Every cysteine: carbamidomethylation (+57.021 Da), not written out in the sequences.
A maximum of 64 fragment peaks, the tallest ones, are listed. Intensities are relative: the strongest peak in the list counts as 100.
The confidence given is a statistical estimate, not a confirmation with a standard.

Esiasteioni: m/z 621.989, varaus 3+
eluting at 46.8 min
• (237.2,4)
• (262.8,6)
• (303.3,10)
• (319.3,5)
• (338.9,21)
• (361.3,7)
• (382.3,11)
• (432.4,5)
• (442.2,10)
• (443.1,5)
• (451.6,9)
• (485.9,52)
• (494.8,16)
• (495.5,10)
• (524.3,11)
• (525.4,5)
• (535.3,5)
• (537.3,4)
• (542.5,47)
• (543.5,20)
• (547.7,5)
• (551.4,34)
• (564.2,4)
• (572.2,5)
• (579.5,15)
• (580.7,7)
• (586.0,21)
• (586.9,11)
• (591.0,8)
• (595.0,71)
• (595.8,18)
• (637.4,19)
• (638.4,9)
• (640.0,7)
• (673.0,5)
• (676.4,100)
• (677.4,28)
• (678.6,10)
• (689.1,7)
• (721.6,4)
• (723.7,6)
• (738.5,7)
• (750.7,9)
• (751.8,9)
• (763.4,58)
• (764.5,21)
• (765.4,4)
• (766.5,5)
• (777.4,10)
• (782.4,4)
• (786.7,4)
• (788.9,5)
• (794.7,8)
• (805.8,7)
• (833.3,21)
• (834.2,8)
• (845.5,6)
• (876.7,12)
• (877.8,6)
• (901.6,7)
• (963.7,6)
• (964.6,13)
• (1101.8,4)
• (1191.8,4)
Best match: MRHVITYSLSPFEQR, 0.99
Formula: C83H130N24O23S
Matched intensity: 70%
Cleavages seen: 11 of 14
Source protein: Cytochrome b-c1 complex subunit 8 (UQCRQ, A0A8D0SHY6)
Location: 11-25
Measured neutral mass: 1862.945 Da
Residues whose order the peaks leave open: M1-V4
Ions assigned:
- b4²⁺, 262.8
- y2, 303.3
- b5²⁺, 319.3
- y5²⁺, 338.9
- y6²⁺, 382.3
- y3, 432.4
- b7-H2O²⁺, 442.2
- b7²⁺, 451.6
- b8-H2O²⁺, 485.9
- b8²⁺, 494.8
- b4, 524.3
- b9-H2O²⁺, 542.5
- b9²⁺, 551.4
- y4, 579.5
- b10-H2O²⁺, 586.0
- b10²⁺, 595.0
- b5, 637.4
- b5 iso1, 638.4
- y5, 676.4
- y5 iso1, 677.4
- b6, 738.5
- y6, 763.4
- y6 iso1, 764.5
- b14²⁺, 845.5
- y7, 876.7
- y7 iso1, 877.8
- b7, 901.6
- y8, 963.7
- b9, 1101.8

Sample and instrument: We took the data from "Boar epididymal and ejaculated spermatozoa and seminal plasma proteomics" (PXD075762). Organism of origin: Sus scrofa domesticus. The protease here was trypsin. The mass spectrometer used was LTQ Orbitrap Velos, with CID as the fragmentation method. MS2 resolution: low (0.5 m/z tolerance).